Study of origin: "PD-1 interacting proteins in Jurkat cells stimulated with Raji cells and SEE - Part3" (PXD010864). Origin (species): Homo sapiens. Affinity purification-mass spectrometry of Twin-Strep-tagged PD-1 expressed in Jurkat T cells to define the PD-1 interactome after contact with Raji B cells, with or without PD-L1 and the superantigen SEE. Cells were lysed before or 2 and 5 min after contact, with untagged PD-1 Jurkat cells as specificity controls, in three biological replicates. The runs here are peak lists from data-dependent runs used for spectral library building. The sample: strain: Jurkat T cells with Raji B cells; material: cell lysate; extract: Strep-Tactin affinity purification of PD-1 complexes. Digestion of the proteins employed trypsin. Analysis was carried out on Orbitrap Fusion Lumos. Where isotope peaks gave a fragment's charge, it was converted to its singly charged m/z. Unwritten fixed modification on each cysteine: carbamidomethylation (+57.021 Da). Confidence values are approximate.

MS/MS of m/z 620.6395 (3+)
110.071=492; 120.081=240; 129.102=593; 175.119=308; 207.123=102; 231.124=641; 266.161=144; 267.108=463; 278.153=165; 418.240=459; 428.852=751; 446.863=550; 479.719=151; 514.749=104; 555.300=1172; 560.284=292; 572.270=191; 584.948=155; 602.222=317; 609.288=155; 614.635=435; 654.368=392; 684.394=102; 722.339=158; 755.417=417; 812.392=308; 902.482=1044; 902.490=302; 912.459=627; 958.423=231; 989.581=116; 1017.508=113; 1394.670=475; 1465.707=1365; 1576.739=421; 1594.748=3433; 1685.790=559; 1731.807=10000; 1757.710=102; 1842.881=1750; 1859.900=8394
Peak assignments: y1 +R = 175.119, y3 +KD = 418.240, y4 +H = 555.300, y4^2 = 278.153, y5 +V = 654.368, y6 +T = 755.417, y7 +F = 902.482, y8 +D = 1017.508, y11 +FET = 1394.670, y12 +A = 1465.707, y13 +E = 1594.748, y14 +H = 1731.807, b2 +KH = 266.161, b8 = 958.423, b8^2 = 479.719, b14 = 1685.790, y13-H2O = 1576.739, parent-H2O^3 = 614.635, parent = 1859.900, int(HE) = 267.108, imm H = 110.071, imm F = 120.081
Sequences that fit:
1. KHEAFETDFTVHKDR, probability 99%
PTMs: none
Elemental formula: C82H122N24O26
Share of listed intensity explained: 81%
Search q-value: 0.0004
Taxon: Homo sapiens